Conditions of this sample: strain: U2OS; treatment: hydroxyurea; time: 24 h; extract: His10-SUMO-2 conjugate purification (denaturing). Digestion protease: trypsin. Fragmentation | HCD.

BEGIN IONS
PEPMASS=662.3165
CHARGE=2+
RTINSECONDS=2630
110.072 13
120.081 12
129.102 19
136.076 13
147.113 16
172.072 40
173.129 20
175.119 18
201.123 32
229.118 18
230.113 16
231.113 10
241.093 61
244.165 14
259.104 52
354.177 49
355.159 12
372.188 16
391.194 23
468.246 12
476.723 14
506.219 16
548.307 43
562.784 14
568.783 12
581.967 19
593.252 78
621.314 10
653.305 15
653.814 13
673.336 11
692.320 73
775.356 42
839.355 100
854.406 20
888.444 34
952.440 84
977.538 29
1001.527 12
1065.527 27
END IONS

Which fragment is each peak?
mz,ion
175.12,y1 +R
391.19,y3 +SE
506.22,y4 +D
593.25,y5 +S
692.32,y6 +V
839.36,y7 +M[Oxidation]
952.44,y8 +L
476.72,y8²⁺
1065.53,y9 +L
172.07,b2 +NG
259.10,b3 +S
372.19,b4 +L
775.36,y7-CH4SO
888.44,y8-CH4SO
1001.53,y9-CH4SO
241.09,b3-H2O
354.18,b4-H2O
355.16,b4-NH3
468.25,b5-NH3
653.31,parent-H2O²⁺
173.13,int(SL-CO)
201.12,int(SL)

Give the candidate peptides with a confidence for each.
NGSLLM[Oxidation]VSDSER
Reliability: very high, 99%
Alternatives: n/a

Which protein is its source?
Mis18-binding protein 1 (MIS18BP1, Q6P0N0), residues 297 to 308.

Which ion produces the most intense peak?
The annotation at m/z 839.355 is y7, which stands for the last 7 residues (MVSDSER), charge 1+.

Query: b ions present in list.
b2, b3 and b4.